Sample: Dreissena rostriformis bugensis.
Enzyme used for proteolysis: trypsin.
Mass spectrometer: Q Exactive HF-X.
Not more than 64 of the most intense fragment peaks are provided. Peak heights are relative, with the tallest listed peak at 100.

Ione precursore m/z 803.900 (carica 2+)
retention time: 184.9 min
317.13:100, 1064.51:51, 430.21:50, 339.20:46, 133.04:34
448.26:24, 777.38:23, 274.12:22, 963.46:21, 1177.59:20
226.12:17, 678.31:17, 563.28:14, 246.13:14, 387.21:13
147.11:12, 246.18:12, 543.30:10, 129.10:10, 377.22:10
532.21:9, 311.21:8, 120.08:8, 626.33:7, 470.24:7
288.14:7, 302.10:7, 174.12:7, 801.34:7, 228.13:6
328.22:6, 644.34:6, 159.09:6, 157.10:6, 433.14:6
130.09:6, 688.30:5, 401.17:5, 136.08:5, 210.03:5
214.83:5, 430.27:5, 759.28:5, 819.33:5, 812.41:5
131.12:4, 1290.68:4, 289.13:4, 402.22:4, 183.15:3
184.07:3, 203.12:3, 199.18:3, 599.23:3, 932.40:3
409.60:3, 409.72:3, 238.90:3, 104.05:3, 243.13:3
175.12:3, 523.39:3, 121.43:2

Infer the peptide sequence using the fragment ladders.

The precursor has m/z 803.900 and charge 2+, which gives a neutral mass of 1605.785 Da.

y series (read from the C-terminus; start 19.018, water plus a proton):
y1 147.11: +128.09 = K
y2 246.18: +99.07 = V
y3 377.22: +131.04 = M
y4 448.26: +71.04 = A
y5 563.28: +115.02 = D
y6 678.31: +115.03 = D
y7 777.38: +99.07 = V
y8 963.46: +186.08 = W
y9 1064.51: +101.05 = T
y10 1177.59: +113.08 = L/I
y11 1290.68: +113.09 = L/I
Gap between the last y ion and the whole peptide (MH+): 316.11 = perhaps C(+57.02) + R (order unknown)

b ladder, starting at 1.007 for a proton, read from the N-terminus:
b? 157.10: +156.09 = perhaps R, or G + V (order unknown)
b? 317.13: +160.03 = C(+57.02)
b? 430.21: +113.08 = L/I
b? 543.30: +113.09 = L/I
b? 644.34: +101.04 = T

What the steps support is <gap 156.09>C(+57.02)LLTWVDDAMVK; they leave the rest open. Any L could be I.

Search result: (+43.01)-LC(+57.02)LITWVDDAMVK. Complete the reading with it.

- (+43.01)-L: calculated 156.090, observed 156.09
Calculated mass 1605.789 Da; observed 1605.785 Da.

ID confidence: 90%
Fragment assignments: 317.13 is b2 | 1064.51 is y9 | 430.21 is b3 | 133.04 is immonium C(cam) | 448.26 is y4 | 777.38 is y7 | 274.12 is C(+57.02)L internal | 963.46 is y8 | 1177.59 is y10 | 678.31 is y6 | 563.28 is y5 | 246.13 is C(+57.02)L-28 internal | 387.21 is C(+57.02)LI internal | 147.11 is y1 | 246.18 is y2 | 543.30 is b4 | 129.10 is a1 | 377.22 is y3 | 626.33 is b5-18 | 288.14 is TW internal | 302.10 is DDA internal | 328.22 is LIT internal | 644.34 is b5 | 159.09 is immonium W | 157.10 is b1 | 433.14 is DDAM internal | 130.09 is y1-17 | 401.17 is VDDA internal | 812.41 is b6-18 | 1290.68 is y11 | 289.13 is a2 | 402.22 is a3 | 104.05 is immonium M